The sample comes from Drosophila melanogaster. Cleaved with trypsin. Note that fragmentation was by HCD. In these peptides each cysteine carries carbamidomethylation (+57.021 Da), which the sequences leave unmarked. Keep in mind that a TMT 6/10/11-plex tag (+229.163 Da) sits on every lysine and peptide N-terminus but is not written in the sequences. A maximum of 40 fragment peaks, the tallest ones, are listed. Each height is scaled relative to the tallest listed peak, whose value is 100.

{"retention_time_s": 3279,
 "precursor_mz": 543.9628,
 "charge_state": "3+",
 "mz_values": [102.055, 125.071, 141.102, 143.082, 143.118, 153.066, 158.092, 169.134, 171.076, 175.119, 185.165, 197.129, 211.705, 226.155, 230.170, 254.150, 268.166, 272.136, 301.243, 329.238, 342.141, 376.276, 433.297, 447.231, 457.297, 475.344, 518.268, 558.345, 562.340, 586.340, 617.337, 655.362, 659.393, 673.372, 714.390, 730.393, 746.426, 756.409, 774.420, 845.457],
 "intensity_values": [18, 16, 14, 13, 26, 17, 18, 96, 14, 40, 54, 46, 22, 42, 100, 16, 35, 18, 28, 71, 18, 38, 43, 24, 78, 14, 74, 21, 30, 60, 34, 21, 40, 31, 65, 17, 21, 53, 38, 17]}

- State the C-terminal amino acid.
  Arginine, i.e. R.

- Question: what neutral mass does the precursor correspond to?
  Take the m/z, subtract 1.00728, multiply what remains by 3, and you get 1628.867 Da.

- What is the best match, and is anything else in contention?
  VQESTAAPVAASNR (confident, 99%)

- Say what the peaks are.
  - imm. E, 102.055
- AA internal, 143.082
- y1-NH3, 158.092
- PV-CO internal, 169.134
- y1, 175.119
- PV internal, 197.129
- intact tag, 230.170
- APV internal, 268.166
- y2-NH3, 272.136
- a1, 301.243
- b1, 329.238
- y4, 447.231
- b2, 457.297
- y5, 518.268
- a3, 558.345
- b3, 586.340
- y6, 617.337
- b4-H2O, 655.362
- b4, 673.372
- y7, 714.390
- a5, 746.426
- b5-H2O, 756.409
- b5, 774.420
- b6, 845.457

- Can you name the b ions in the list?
  b1, b2, b3, b4, b5 and b6.